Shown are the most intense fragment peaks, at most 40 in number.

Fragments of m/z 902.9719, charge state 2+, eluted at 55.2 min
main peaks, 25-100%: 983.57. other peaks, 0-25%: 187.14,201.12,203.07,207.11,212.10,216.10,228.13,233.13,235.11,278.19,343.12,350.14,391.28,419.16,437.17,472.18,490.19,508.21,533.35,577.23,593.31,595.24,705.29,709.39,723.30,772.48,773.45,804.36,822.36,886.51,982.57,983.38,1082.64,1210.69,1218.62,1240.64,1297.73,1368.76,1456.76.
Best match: SFDSASQVPNPAAAAIPR(+6.02)
Estimated probability: 99%
PTMs: a heavy SILAC label on R18 | Elemental formula: C72[13C]6H123N23O26 | Calculated monoisotopic mass: 1803.9211 Da | Error: +4.5 ppm | Bonds covered: 12 of 17 | Taxon: Homo sapiens | Precursor neutral mass: 1803.929 Da
Interpreted peaks: int(DS) 203.07, a2 207.11, int(PN) 212.10, int(SQ) 216.10, int(QV) 228.13, b2 235.11, y2 278.19, b3 350.14, y3 391.28, b4-H2O 419.16, b4 437.17, b5-H2O 490.19, b5 508.21, y5 533.35, b6-H2O 577.23, b6 595.24, b7-H2O 705.29, b7 723.30, y8 772.48, b8-H2O 804.36, b8 822.36, y9 886.51, y10 983.57, y11 1082.64, y12 1210.69, y13 1297.73, y14 1368.76

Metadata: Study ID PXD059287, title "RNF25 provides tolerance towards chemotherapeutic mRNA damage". The biological material was derived from Homo sapiens. Sample details: strain: HAP1; material: cells; dose: 5 µM; time: 4 hours; extract: diGly (ubiquitin remnant) peptide enrichment. The digest was prepared with trypsin. Precursors were fragmented using HCD; instrument: Q Exactive Plus.